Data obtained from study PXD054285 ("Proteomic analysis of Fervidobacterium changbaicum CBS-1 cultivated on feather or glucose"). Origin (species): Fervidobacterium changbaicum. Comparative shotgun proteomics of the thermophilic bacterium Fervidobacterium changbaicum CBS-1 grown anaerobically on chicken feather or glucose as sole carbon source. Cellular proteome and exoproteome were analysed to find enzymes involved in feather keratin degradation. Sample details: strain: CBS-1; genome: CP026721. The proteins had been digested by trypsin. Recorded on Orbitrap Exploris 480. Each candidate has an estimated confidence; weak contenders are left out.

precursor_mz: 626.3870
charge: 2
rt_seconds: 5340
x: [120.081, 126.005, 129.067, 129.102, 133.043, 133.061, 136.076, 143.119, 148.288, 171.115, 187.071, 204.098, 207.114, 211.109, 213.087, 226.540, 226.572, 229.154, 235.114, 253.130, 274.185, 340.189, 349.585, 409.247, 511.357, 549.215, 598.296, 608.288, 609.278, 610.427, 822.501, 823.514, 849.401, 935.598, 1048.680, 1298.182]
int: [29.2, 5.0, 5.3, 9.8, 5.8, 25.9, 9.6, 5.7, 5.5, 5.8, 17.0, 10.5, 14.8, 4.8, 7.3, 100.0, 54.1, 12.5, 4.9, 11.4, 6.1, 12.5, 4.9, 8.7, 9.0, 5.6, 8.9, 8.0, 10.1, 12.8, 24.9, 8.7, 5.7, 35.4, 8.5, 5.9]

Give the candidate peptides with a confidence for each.
KGVLIVPDILAN
Estimated probability: 0.99
Alternatives: none

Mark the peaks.
mz,ion
133.061,y1
187.071,y2-NH3
204.098,y2
511.357,b5
610.427,b6
822.501,b8
935.598,b9
1048.680,b10